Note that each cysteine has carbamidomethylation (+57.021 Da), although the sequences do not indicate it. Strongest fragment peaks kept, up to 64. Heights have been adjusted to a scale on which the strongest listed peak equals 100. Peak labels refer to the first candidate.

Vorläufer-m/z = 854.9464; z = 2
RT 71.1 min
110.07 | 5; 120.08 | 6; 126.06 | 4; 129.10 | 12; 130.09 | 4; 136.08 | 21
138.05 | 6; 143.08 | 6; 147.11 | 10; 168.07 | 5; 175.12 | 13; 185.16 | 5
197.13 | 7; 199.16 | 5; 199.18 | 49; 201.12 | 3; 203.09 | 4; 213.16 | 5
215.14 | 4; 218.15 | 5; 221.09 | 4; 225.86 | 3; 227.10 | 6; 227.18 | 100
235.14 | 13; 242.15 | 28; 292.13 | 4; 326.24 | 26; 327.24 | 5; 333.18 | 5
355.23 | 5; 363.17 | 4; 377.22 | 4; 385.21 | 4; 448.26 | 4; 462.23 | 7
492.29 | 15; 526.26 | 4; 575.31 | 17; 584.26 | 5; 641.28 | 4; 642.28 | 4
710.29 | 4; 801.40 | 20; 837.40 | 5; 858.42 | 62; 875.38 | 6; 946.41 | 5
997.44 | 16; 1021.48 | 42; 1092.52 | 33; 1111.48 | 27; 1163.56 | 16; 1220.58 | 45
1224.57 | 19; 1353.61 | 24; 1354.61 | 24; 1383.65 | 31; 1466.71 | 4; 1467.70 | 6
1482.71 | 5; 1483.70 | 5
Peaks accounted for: [(147.11, "y1 +K"), (218.15, "y2 +A"), (333.18, "y3 +D"), (575.31, "y5 +LE"), (801.40, "y7 +PE"), (858.42, "y8 +G"), (1021.48, "y9 +Y"), (1092.52, "y10 +A"), (1163.56, "y11 +A"), (1220.58, "y12 +G"), (1383.65, "y13 +Y"), (1482.71, "y14 +V"), (227.18, "b2 +IL"), (326.24, "b3 +V"), (129.10, "y1-H2O"), (130.09, "y1-NH3"), (201.12, "y2-NH3"), (199.18, "a2"), (143.08, "int. AA"), (185.16, "int. LV-CO"), (213.16, "int. LV"), (221.09, "int. YG"), (227.10, "int. PE"), (292.13, "int. YGA"), (363.17, "int. YGAA"), (584.26, "int. PELED"), (136.08, "imm Y")]
First choice: ILVYGAAYGPELEDAK, near certain, 99%
Molecular formula: C79H121N17O25 | Calculated mass: 1707.8720 Da | Mass error: +3.7 ppm | Taxon: Solanum lycopersicum | Observed mass: 1707.878 Da | Order taken from the database: P10-E11, L12-E13

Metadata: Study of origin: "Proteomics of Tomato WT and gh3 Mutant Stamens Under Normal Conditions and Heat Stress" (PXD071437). Species sampled: Solanum lycopersicum. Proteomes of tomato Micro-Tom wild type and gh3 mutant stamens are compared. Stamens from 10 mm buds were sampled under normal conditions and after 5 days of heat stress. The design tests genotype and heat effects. Sample conditions: strain: Micro-Tom; material: stamens from 10 mm floral buds. Peptides were generated by digestion with trypsin. Instrument = Q Exactive.